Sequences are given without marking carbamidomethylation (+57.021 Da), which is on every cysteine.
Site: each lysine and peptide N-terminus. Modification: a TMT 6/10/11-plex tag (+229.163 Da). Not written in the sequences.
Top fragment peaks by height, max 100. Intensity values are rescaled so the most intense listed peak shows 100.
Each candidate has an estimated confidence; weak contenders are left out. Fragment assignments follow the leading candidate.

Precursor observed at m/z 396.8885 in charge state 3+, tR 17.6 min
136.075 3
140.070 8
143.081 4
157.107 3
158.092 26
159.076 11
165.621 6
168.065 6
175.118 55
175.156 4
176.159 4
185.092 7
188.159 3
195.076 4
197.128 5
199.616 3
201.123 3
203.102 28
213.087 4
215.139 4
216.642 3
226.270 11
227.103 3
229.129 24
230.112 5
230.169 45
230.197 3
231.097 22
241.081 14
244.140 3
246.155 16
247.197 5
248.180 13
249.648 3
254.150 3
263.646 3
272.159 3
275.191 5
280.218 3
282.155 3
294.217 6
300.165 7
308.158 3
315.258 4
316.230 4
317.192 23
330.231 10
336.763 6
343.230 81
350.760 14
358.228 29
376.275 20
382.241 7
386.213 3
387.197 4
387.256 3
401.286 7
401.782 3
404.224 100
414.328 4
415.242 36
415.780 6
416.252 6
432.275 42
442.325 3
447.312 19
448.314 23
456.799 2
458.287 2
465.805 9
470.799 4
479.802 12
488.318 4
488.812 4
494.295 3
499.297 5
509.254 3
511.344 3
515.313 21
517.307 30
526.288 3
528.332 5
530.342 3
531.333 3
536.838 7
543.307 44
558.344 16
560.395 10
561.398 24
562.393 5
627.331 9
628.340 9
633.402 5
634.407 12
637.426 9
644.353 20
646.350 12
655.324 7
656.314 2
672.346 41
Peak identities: 175.118 (y1 +R), 246.155 (y2 +A), 317.192 (y3 +A), 404.224 (y4 +S), 517.307 (y5 +L), 646.350 (y6 +E), 358.228 (b1 +Q), 543.307 (b3 +GQ), 672.346 (b4 +E), 157.107 (y1-18), 158.092 (y1-17), 229.129 (y2-17), 300.165 (y3-17), 386.213 (y4-18), 387.197 (y4-17), 499.297 (y5-18), 628.340 (y6-18), 655.324 (b4-17), 330.231 (a1), 387.256 (a2), 515.313 (a3), 644.353 (a4), 143.081 (internal-AA), 159.076 (internal-SA), 201.123 (internal-LS), 230.112 (internal-SAA), 254.150 (internal-LSA-18), 272.159 (internal-LSA), 230.169 (intact tag)
Interpretation: QGQELSAAR 99%
PTMs: only the fixed ones
Calculated mass: 1187.6461 Da
Precursor error: -2.1 ppm
Share of listed intensity explained: 47%
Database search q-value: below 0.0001
Protein match: UBX domain-containing protein 1 (UBXN1, Q04323)
Species: Homo sapiens
Order not fixed by the main ion series: G2-Q3

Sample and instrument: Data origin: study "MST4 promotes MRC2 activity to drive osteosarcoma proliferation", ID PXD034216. Sample: Homo sapiens. Sample conditions: strain: SaOS-2; material: osteosarcoma cells; tmt mix: MST4 overexpression and empty vector control, three replicates each. Protein cleavage by trypsin. Fragmentation: HCD; instrument: Orbitrap Fusion.